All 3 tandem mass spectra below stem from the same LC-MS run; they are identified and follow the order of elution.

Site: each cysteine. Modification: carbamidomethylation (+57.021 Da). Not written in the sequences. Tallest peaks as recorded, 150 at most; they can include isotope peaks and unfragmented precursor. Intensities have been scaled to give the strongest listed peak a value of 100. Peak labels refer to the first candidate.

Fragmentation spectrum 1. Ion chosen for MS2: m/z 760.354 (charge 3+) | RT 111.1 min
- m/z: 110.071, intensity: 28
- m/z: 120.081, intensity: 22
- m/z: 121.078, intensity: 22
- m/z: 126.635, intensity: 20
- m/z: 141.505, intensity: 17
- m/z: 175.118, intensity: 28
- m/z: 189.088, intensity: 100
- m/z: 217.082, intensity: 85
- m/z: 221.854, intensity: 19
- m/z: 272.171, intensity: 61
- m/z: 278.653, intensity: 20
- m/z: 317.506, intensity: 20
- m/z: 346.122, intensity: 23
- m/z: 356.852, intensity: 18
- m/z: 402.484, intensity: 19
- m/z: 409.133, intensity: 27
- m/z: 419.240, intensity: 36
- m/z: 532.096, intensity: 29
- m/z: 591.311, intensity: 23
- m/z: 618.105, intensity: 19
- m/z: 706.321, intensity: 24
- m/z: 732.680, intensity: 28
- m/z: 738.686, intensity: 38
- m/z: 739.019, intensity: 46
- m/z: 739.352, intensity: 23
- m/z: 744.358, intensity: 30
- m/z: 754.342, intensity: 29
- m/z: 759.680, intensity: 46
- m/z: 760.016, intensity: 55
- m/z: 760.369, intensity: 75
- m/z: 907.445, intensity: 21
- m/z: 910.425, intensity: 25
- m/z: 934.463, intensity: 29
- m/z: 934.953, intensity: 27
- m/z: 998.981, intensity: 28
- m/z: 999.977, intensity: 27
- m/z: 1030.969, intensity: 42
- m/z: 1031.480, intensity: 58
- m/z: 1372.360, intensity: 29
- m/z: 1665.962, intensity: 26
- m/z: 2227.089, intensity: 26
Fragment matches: 189.088 a2; 217.082 b2; 272.171 y2; 760.016 parent(3+) isotope; 759.680 parent(3+); 1030.969 y17(2+); 419.240 y3; 744.358 b6; 998.981 y17-64(2+); 110.071 Imm-H; 175.118 y1; 706.321 b13(2+); 346.122 b3; 120.081 Imm-F; 278.653 y4(2+)
Best match: SEELERPNLGGNDM[Oxidation]YHFPR with an M+2 precursor
How sure: 90%
Cleavages seen: 8 of 18
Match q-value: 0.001
Observed mass: 2278.040 Da (M+2 peak)
Order not shown by the fragments: S1-E2, L4-R6, P7-D13, M14-Y15

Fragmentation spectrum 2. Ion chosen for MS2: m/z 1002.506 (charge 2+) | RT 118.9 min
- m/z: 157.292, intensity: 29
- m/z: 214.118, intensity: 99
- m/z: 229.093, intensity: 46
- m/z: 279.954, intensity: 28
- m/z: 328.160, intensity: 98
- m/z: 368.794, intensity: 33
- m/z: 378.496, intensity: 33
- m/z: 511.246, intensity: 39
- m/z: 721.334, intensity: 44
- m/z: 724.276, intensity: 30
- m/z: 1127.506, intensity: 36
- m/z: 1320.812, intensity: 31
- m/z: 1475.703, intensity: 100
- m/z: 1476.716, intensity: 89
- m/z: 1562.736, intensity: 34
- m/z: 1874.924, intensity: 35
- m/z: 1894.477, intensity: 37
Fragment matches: 1475.703 y13; 214.118 b2; 328.160 b3; 1476.716 y13 isotope; 229.093 int(NN); 721.334 y6; 511.246 b5-17; 1562.736 y14
Best match: VNNLSPEVQSTLSETEQK with an M+1 precursor
How sure: 90%
Cleavages seen: 5 of 17
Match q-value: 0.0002
Observed mass: 2002.997 Da (M+1 peak)
Order not shown by the fragments: V1-N2, P6-L12, S13-K18

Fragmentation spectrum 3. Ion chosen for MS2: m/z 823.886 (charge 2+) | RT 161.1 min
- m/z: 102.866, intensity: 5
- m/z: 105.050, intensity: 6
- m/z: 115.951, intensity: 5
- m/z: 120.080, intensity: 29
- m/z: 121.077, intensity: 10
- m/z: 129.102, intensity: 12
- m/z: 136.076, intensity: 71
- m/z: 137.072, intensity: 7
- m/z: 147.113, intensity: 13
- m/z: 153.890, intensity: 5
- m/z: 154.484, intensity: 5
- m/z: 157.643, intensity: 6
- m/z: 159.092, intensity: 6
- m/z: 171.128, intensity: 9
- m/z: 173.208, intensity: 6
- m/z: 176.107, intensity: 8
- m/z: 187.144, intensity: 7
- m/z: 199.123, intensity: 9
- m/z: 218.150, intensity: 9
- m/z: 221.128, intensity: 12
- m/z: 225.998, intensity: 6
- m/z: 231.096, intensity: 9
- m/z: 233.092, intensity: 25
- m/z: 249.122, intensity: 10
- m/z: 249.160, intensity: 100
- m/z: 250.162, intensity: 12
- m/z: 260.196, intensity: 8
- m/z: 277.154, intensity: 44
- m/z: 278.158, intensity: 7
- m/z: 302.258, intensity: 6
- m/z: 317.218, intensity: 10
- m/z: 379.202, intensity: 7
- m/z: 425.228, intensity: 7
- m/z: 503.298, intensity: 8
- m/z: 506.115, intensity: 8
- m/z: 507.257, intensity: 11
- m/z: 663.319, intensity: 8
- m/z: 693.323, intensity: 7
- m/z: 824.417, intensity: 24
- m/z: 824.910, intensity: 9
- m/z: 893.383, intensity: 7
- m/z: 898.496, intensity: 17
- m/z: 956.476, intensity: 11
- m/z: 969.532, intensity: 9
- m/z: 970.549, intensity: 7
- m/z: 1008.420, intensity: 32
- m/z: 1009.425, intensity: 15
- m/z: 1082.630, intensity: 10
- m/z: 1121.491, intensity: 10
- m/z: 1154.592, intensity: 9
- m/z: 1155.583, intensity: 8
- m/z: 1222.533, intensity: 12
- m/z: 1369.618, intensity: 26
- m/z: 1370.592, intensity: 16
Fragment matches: 249.160 a2; 136.076 Imm-Y; 277.154 b2; 1008.420 y8; 120.080 Imm-F; 1369.618 y11; 1009.425 y8 isotope; 147.113 y1; 250.162 a2 isotope; 1222.533 y10; 129.102 y1-18; 221.128 int(FT-28); 507.257 b4-18; 317.218 y3; 1121.491 y9; 249.122 int(FT); 218.150 y2; 503.298 y4; 506.115 int(DDDC); 893.383 y7; 278.158 b2 isotope; 159.092 Imm-W
Best match: YIFTIDDDCWVAK with an M+1 precursor
How sure: 99%
Cleavages seen: 9 of 12
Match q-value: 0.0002
Observed mass: 1645.757 Da (M+1 peak)
Order not shown by the fragments: Y1-I2, D7-C9

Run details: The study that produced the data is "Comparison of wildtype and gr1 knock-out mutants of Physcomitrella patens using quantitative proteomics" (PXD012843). Organism(s): Physcomitrium patens. 15N metabolic labelling of protonema, mill homogenisation, SDS extraction, FASP tryptic digestion; nanoLC C18 50 cm gradient on Q Exactive Plus, positive mode, top-12 HCD data-dependent acquisition. Sample conditions: material: protonema; treatment: high light; time: 1 h; mixed genotypes: wild type background (plastid roGFP2 sensor line) and gr1 knockout. Proteins were proteolysed with trypsin. Fragmentation | HCD.